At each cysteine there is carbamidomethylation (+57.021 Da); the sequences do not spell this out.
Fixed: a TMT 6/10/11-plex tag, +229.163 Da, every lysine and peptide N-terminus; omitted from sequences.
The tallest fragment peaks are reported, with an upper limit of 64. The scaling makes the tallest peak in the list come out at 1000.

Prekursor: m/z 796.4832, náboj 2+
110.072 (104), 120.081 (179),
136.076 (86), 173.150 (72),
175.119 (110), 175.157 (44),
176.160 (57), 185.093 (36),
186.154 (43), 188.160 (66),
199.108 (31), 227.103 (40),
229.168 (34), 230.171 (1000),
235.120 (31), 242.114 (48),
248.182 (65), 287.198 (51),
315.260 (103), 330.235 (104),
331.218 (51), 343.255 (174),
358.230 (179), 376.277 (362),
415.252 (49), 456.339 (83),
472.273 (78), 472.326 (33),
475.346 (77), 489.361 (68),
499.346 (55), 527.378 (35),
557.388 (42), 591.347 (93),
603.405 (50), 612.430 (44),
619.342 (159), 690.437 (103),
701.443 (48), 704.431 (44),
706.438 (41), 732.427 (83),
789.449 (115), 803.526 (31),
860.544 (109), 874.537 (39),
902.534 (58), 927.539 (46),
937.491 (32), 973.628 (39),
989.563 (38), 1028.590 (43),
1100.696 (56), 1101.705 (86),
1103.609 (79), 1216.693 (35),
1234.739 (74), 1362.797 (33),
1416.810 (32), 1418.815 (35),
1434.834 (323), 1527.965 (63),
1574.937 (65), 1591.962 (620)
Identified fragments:
y1: 376.277
y2: 489.361
y3: 603.405
y4: 690.437
y5: 803.526
y6: 860.544
y7: 973.628
y10: 1234.739
b1: 358.230
b2: 415.252
b3: 472.273
b4: 619.342
b5: 732.427
b6: 789.449
b7: 902.534
b8: 989.563
b9: 1103.609
b10: 1216.693
a1: 330.235
a4: 591.347
a5: 704.431
a7: 874.537
prec: 1591.962
Imm-F: 120.081
tag ion: 230.171
Best hit: QGGFLGLSNIK - high
Elemental formula: C67[13C]8H124N16[15N]2O19 | Calculated monoisotopic mass: 1590.9499 Da | Precursor mass error: +1.2 ppm | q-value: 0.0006 | Protein match: Mucin-1 (MUC1, P15941) | Position in protein: 1083-1093 | Neutral mass: 1590.952 Da | Order not shown by the fragments: none

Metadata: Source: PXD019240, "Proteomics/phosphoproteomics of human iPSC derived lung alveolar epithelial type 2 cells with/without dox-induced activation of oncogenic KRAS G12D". The sample under study is from Homo sapiens. Proteins were cut into peptides with trypsin. Recorded on Q Exactive HF-X. Processing: isotope clusters collapsed and converted to charge 1; other peaks left as measured.